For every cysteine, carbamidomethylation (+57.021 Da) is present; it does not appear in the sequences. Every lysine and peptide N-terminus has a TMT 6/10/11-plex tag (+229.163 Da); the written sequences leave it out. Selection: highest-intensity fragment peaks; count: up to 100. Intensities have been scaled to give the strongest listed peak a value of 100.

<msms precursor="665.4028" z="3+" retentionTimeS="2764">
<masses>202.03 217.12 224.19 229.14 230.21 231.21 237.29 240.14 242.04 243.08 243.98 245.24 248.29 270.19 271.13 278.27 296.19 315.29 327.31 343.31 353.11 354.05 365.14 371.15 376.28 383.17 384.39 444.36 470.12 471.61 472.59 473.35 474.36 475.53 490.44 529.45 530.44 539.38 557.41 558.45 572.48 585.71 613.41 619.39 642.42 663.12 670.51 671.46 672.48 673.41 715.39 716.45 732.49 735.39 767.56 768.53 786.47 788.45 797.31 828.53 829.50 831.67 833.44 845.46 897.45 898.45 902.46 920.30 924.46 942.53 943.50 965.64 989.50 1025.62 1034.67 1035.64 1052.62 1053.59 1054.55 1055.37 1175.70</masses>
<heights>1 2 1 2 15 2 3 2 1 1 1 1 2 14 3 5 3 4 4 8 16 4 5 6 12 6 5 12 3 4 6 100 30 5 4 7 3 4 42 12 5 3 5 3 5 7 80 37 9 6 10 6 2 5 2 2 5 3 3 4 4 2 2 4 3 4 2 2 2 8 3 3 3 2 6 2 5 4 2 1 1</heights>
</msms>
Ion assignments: y1 +K at 376.28; y2 +P at 473.35; y3 +V at 572.48; y5 +DT at 788.45; y6 +G at 845.46; y7 +P at 942.53; b1 +L at 343.31; b2 +T at 444.36; b3 +L at 557.41; b4 +L at 670.51; b5 +P at 767.56; b7 +PT at 965.64; b8 +S at 1052.62; y6-NH3 at 828.53; b3-H2O at 539.38; b8-H2O at 1034.67; a1 at 315.29; a3 at 529.45; y2 isotope at 474.36; b3 isotope at 558.45; b4 isotope at 671.46; y7 isotope at 943.50; b8-H2O isotope at 1035.64; b8 isotope at 1053.59
Rank 1: LTLLPPTSPGDTVPK - 0.99
Formula: C86[13C]8H158N18[15N]2O26; Calculated mass: 1993.1865 Da; Mass error: +0.0 ppm; Cleavages seen: 12 of 14; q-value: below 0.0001; From protein: Mannosyl-oligosaccharide glucosidase (Mogs, Q80UM7); Measured neutral mass: 1993.187 Da; Residues the ladder does not order: P6-T7, D11-T12

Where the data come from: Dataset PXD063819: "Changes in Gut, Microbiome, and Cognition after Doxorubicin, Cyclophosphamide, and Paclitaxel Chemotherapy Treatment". Sample origin: Mus musculus. Digestion of the proteins employed trypsin. Data acquired on Orbitrap Eclipse. The fragment scans are low resolution (about ±0.5 m/z).